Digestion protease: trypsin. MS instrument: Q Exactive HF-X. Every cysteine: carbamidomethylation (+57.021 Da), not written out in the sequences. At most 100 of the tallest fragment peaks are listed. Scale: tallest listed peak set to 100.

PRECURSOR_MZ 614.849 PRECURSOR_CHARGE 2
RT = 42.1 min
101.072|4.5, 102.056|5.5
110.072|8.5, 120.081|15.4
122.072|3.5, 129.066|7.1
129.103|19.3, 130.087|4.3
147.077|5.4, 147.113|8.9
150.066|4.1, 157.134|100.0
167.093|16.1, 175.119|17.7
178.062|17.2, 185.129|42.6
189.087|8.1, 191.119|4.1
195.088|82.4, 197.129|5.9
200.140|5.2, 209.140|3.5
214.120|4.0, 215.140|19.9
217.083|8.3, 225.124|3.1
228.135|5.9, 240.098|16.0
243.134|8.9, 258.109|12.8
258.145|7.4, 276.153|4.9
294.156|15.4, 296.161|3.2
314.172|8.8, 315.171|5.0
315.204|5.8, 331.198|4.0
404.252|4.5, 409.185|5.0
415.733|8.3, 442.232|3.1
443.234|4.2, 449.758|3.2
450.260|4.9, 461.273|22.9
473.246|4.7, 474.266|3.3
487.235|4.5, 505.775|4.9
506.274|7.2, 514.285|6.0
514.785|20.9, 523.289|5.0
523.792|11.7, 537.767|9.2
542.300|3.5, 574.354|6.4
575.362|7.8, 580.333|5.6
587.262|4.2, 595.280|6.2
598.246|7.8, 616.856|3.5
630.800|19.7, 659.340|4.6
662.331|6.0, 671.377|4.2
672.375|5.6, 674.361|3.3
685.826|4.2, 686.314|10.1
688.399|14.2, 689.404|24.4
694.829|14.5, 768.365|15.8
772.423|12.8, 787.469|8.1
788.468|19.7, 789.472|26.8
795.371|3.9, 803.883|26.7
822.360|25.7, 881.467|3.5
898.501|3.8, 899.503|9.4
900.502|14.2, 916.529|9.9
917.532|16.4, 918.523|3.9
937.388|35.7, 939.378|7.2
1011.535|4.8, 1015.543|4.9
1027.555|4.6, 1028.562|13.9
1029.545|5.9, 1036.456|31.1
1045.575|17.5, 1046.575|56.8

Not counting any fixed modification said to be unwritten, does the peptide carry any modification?
Nope.

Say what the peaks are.
101.072,immonium Q
102.056,immonium E
129.103,y1-H2O
130.087,y1-NH3
147.113,y1
157.134,a2
185.129,b2
258.145,y2-H2O
276.153,y2
296.161,b3-H2O
314.172,b3
404.252,y3
442.232,b4
449.758,y8-NH3++
461.273,y4
523.289,b5-H2O
574.354,y5
671.377,y6-NH3
688.399,y6
787.469,y7
898.501,y8-NH3
1027.555,y9-NH3

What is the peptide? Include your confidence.
AIEQVNIGKEK
Estimated probability: 99%

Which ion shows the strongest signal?
m/z 157.134 corresponds to a2, i.e. the first 2 residues (AI), charge 1+, minus CO.

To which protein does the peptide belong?
Mammalian ependymin-related protein 1-like (DPMN_088273, A0A9D4KTU5, Dreissena polymorpha), residues 58 to 68.